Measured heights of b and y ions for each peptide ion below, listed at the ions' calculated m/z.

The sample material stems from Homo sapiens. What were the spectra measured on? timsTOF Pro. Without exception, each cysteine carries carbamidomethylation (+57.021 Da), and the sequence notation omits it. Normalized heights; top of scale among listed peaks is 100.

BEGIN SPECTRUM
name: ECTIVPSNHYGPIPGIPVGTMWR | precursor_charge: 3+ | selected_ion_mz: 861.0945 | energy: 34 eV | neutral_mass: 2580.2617
mass/charge  INTENSITY  label
290.081  43  b2
391.128  28  b3
423.718  32  y7 2+
504.212  13  b4
557.297  5  y10 2+
603.281  31  b5
650.308  66  y5
749.376  20  y6
772.408  62  y14 2+
783.375  40  b14 2+
846.429  43  y7
868.427  16  b16 2+
966.488  32  b18 2+
990.001  100  y18 2+
1016.535  22  y9
1039.536  58  y19 2+
1111.043  5  b21 2+
1113.587  32  y10
1146.602  50  y21 2+
1323.724  10  y12
1380.746  26  y13
END SPECTRUM

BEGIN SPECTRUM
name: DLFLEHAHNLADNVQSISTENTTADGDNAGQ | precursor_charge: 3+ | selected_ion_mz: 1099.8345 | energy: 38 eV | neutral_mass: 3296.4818
mass/charge  INTENSITY  label
376.187  54  b3
389.178  58  y4
561.226  35  y6
595.801  49  b10 2+
676.253  63  y7
688.833  61  b12 2+
745.855  47  b13 2+
747.290  36  y8
755.372  23  b6
795.389  49  b14 2+
826.409  23  b7
848.338  57  y9
859.418  35  b15 2+
902.934  62  b16 2+
949.386  55  y10
959.476  100  b17 2+
963.468  50  b8
1002.992  43  b18 2+
1053.516  41  b19 2+
1063.429  12  y11
1118.037  64  b20 2+
1190.595  17  b10
1192.471  25  y12
1276.107  36  b23 2+
1293.519  28  y13
1311.625  52  b24 2+
1380.551  31  y14
1512.184  6  b28 2+
1547.703  50  b29 2+
END SPECTRUM

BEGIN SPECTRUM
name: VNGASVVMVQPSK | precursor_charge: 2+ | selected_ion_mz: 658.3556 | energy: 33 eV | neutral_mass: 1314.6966
mass/charge  INTENSITY  label
271.140  28  b3
331.198  33  y3
342.177  45  b4
429.209  52  b5
459.256  29  y4
528.278  21  b6
558.325  100  y5
689.365  18  y6
788.433  56  y7
887.502  11  y8
974.534  29  y9
985.514  5  b10
1102.593  22  y11
1216.635  20  y12
END SPECTRUM

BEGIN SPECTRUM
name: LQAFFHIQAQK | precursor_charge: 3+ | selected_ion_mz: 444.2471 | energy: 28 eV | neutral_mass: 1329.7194
mass/charge  INTENSITY  label
242.150  89  b2
275.171  43  y2
313.187  56  b3
346.208  69  y3
362.709  58  y6 2+
436.243  82  y7 2+
474.267  37  y4
509.777  100  y8 2+
587.351  56  y5
724.410  87  y6
744.383  37  b6
857.467  19  b7
871.478  42  y7
1018.547  32  y8
1089.584  31  y9
END SPECTRUM

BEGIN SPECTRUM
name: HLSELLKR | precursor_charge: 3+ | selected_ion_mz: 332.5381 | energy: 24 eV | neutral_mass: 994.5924
mass/charge  INTENSITY  label
234.116  100  b4 2+
251.150  95  b2
303.214  51  y2
338.182  73  b3
373.232  49  y6 2+
416.298  89  y3
467.225  8  b4
529.382  56  y4
END SPECTRUM

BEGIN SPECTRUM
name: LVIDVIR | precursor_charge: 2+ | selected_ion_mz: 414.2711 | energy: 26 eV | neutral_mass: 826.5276
mass/charge  INTENSITY  label
213.160  50  b2
288.203  33  y2
387.271  33  y3
441.271  23  b4
502.298  78  y4
615.382  100  y5
714.451  29  y6
END SPECTRUM

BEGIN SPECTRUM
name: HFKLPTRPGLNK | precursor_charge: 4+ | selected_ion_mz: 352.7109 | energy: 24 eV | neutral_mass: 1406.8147
mass/charge  INTENSITY  label
261.156  59  y2
285.135  85  b2
413.230  62  b3
441.761  100  y8 2+
498.303  98  y9 2+
526.314  47  b4
528.314  84  y5
684.415  73  y6
724.414  92  b6
785.463  69  y7
END SPECTRUM

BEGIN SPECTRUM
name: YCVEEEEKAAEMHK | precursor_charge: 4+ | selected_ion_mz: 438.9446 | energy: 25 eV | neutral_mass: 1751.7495
mass/charge  INTENSITY  label
208.110  11  y3 2+
284.172  100  y2
324.101  45  b2
407.716  44  y7 2+
415.212  60  y3
423.170  50  b3
544.255  55  y4
552.212  20  b4
601.280  49  y10 2+
615.292  51  y5
665.801  79  y11 2+
686.329  50  y6
814.424  28  y7
1072.509  60  y9
END SPECTRUM

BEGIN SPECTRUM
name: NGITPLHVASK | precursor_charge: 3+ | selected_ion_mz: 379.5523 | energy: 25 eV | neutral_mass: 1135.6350
mass/charge  INTENSITY  label
305.182  100  y3
327.700  78  y6 2+
376.227  35  y7 2+
404.250  85  y4
541.309  67  y5
654.393  57  y6
751.446  49  y7
852.494  57  y8
END SPECTRUM